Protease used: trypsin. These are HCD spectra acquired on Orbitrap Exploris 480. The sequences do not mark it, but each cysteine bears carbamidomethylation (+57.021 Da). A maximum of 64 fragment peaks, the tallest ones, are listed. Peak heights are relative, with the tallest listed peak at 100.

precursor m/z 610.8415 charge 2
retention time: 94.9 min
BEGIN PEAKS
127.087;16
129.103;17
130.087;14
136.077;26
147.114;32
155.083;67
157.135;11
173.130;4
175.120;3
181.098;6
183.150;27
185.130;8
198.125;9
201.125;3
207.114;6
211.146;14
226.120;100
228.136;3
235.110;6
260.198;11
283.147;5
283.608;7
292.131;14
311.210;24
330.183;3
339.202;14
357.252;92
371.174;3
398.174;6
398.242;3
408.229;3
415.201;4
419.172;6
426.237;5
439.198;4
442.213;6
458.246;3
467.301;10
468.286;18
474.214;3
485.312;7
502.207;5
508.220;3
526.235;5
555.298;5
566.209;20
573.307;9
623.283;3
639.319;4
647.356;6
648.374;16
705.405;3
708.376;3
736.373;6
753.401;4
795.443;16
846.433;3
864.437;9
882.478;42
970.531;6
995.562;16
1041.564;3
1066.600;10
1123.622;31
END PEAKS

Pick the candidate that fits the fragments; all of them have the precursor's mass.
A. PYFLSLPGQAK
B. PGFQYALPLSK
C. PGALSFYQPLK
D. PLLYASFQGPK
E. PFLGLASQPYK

Chosen: C (PGALSFYQPLK).

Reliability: 99%
Fragment matches:
mz,ion
147.114,y1
260.198,y2
357.252,y3
485.312,y4
648.374,y5
795.443,y6
882.478,y7
995.562,y8
1066.600,y9
1123.622,y10
155.083,b2
226.120,b3
339.202,b4
426.237,b5
573.307,b6
736.373,b7
864.437,b8
129.103,y1-H2O
130.087,y1-NH3
467.301,y4-H2O
468.286,y4-NH3
408.229,b5-H2O
555.298,b6-H2O
127.087,a2
198.125,a3
311.210,a4
398.242,a5
708.376,a7
157.135,internal-AL-CO
173.130,internal-LS-CO
183.150,internal-PL-CO
185.130,internal-AL
201.125,internal-LS
207.114,internal-SF-CO
211.146,internal-PL
235.110,internal-SF
292.131,internal-YQ
398.174,internal-SFY
439.198,internal-FYQ
526.235,internal-SFYQ
136.077,Y immonium